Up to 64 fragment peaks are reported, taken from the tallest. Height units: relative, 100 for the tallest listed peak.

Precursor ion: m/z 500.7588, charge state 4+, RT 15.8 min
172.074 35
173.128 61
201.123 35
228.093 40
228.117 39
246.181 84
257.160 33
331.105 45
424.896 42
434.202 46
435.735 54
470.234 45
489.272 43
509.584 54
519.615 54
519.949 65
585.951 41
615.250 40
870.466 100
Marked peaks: y(2) (246.18), y(9) (870.47), y(9)++ (435.74), y(12)+++ (424.90), y(15)+++ (519.62), b(3) (331.11), b(6) (615.25), b(15)+++ (509.58), internal-SL-CO (173.13), internal-SL (201.12), y(15)+++ isotope (519.95)
Proposed peptide: [Delta:H(2)C(2)]-C[Carbamidomethyl]GSLGNIHHKPGGGQVEVK
ID confidence: 0.35

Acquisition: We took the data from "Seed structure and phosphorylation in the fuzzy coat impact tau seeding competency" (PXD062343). organism=Homo sapiens. Sample conditions: treatment: GSK3 beta kinase. Proteins were proteolysed with trypsin. Instrument used: Orbitrap Exploris 480. Fragmentation used: HCD.